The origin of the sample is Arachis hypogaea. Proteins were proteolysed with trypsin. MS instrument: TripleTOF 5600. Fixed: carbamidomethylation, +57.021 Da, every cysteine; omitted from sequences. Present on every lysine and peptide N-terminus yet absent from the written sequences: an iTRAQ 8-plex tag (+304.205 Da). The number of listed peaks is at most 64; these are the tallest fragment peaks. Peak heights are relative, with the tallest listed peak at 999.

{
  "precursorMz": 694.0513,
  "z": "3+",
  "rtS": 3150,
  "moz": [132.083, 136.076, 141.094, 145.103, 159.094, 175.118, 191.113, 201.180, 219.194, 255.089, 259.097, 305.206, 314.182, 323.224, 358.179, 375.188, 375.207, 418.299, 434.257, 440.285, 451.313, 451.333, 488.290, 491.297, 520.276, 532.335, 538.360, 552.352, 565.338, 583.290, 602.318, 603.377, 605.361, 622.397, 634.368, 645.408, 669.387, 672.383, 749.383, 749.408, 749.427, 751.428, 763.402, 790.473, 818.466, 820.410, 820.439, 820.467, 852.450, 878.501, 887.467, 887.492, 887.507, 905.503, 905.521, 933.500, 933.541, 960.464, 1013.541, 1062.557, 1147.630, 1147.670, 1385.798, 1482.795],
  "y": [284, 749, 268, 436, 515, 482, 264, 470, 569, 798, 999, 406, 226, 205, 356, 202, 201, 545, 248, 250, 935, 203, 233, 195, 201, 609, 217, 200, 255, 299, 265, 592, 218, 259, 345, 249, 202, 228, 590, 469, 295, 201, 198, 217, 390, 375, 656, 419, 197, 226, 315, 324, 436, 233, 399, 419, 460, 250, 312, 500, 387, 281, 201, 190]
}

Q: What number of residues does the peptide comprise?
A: It has 16 residues.

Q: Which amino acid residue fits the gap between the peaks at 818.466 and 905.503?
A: Peak-to-peak difference 87.037; matches serine (S), residue mass 87.032.

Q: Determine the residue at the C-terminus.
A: Arginine [R].

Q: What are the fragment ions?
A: 175.118 = y1 +R, 488.290 = y4 +IAE, 602.318 = y5 +N, 749.383 = y6 +F, 375.207 = y6^2, 820.439 = y7 +A, 933.500 = y8 +L, 1062.557 = y9 +E, 418.299 = b1 +L, 532.335 = b2 +N, 603.377 = b3 +A, 818.466 = b5 +SQ, 905.503 = b6 +S, 1147.630 = b8 +LE, 358.179 = y3-NH3, 887.492 = b6-H2O, 790.473 = a5

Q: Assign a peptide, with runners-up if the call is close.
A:
1) LNASQSLELAFNIAER	99%

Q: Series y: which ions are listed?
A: y1, y4, y5, y6, y7, y8 and y9.

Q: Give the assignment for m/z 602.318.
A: The peak at m/z 602.318 comes from y5, that is, the last 5 residues (NIAER), charge 1+.